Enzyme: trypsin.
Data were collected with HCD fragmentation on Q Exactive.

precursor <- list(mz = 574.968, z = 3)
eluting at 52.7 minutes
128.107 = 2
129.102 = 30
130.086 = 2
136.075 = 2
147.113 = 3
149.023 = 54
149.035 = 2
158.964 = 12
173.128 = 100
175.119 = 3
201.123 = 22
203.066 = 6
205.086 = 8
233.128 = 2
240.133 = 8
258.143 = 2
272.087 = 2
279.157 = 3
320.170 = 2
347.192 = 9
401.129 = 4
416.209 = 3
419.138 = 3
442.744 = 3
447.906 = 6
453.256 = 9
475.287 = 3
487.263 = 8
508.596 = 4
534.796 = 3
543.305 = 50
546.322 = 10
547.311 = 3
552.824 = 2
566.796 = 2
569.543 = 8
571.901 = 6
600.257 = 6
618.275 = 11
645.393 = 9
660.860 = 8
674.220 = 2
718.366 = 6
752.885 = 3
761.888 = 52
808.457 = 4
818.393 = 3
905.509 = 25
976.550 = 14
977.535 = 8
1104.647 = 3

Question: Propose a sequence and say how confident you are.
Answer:
1. SLSDSEKAPYVAKAEK, 0.99

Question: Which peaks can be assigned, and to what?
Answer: y1-H2O+ = 129.102, y1-NH3+ = 130.086, Imm-Y = 136.075, y1+ = 147.113, a2+ = 173.128, b2+ = 201.123, int(SD) = 203.066, y2-H2O+ = 258.143, y3+ = 347.192, int(SDSE) = 419.138, y8++ = 453.256, y4+ = 475.287, y5+ = 546.322, y10++ = 552.824, y6+ = 645.393, y12++ = 660.860, y13++ = 718.366, y14-H2O++ = 752.885, y14++ = 761.888, y7+ = 808.457, b8+ = 818.393, y8+ = 905.509, y9+ = 976.550, y10+ = 1104.647

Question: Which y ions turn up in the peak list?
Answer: y1, y3, y4, y5, y6, y7, y8, y9, y10, y12, y13 and y14.